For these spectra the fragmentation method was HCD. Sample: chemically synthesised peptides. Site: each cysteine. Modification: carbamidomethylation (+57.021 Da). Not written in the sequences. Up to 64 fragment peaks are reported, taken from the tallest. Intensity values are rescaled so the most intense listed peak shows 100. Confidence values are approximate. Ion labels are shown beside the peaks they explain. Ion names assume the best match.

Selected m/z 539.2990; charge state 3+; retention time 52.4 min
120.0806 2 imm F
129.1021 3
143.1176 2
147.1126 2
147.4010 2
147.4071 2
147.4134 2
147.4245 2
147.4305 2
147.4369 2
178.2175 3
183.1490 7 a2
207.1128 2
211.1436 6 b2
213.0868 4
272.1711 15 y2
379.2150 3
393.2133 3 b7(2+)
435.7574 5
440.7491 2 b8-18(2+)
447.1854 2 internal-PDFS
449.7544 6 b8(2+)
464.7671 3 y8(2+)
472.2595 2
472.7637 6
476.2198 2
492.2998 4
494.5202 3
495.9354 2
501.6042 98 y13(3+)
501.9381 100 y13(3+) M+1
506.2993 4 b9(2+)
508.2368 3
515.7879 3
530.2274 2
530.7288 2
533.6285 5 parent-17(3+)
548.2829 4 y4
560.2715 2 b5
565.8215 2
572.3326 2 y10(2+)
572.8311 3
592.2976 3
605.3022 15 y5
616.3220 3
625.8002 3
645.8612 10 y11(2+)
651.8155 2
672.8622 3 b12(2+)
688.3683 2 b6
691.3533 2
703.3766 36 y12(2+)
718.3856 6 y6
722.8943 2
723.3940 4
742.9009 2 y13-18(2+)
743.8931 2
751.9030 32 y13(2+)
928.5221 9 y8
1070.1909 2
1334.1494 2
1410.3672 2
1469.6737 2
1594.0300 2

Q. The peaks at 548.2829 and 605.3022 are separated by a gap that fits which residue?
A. The distance between the peaks is 57.0193, which fits the residue mass of glycine (G), 57.0215.

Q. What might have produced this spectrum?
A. LPDFSKPLLGFEPR, 0.99